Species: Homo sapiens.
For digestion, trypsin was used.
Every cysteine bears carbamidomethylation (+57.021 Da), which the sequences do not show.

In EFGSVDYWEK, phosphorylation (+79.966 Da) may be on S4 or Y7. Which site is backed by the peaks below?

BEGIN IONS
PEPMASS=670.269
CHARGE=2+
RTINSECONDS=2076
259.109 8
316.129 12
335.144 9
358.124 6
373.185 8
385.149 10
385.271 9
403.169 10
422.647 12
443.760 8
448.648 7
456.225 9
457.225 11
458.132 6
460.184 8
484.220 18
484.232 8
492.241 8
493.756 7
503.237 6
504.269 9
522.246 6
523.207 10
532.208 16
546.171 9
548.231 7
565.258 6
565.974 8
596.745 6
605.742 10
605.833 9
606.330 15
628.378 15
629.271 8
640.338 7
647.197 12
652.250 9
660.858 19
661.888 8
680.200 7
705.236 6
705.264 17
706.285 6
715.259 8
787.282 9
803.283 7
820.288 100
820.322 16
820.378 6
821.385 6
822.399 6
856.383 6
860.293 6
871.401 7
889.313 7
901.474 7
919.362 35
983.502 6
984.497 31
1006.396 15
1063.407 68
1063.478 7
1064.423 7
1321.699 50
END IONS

Putting the modification on Y7 matches y4+ at 705.264, y5+ at 820.288 and y6+ at 919.362; putting it on S4 does not. The modification is assigned to Y7: EFGSVDY(+79.97)WEK.

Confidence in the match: 0.99
Matched peaks: {"705.264": "y4+", "820.288": "y5+", "919.362": "y6+", "460.184": "y6++", "1006.396": "y7+", "1063.407": "y8+", "532.208": "y8++", "605.742": "y9++", "523.207": "y8-H2O++", "596.745": "y9-H2O++", "259.109": "b2-H2O+", "316.129": "b3-H2O+", "860.293": "b7-H2O+", "458.132": "internal VDY(+79.97)"}